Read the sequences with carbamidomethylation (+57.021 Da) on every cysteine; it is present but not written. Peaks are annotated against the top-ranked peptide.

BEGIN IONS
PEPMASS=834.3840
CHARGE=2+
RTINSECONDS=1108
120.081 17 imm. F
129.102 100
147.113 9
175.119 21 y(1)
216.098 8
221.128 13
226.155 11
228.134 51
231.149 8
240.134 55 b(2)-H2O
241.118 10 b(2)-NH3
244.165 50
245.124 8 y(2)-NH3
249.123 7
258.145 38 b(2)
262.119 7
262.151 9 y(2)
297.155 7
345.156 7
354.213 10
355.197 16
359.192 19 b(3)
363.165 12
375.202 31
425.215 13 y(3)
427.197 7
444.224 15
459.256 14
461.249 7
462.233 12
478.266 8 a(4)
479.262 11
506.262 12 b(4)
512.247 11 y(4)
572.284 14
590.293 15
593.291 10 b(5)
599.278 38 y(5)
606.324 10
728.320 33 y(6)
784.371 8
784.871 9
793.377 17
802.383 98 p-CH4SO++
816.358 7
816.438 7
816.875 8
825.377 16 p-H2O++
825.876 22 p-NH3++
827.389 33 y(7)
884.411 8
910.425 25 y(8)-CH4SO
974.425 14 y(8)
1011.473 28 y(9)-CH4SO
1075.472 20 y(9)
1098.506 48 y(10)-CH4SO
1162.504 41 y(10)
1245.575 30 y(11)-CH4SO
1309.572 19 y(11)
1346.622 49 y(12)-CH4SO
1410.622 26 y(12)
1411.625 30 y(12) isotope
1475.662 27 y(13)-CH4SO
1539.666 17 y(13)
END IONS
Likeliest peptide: KETFSTM(ox)VESSYSR
Estimated probability: 99%
Mods: oxidation on M7; Mass error: +1.6 ppm; Share of listed intensity explained: 62%; Bond coverage: 13 of 13; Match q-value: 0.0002; From protein: Bifunctional protein GlmU (glmU, B5Y8K8); Location: 103-116; Species: Coprothermobacter proteolyticus; Precursor neutral mass: 1666.753 Da

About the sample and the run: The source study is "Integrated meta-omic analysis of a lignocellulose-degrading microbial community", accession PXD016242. Experimental condition: organism: SEM1b microbial consortium (Ruminiclostridium thermocellum, Coprothermobacter proteolyticus, Methanothermobacter thermautotrophicus and others); material: cells from culture; medium: spruce cellulose medium; time: 23 h. enzyme=trypsin. Instrument and fragmentation method: Q Exactive, HCD.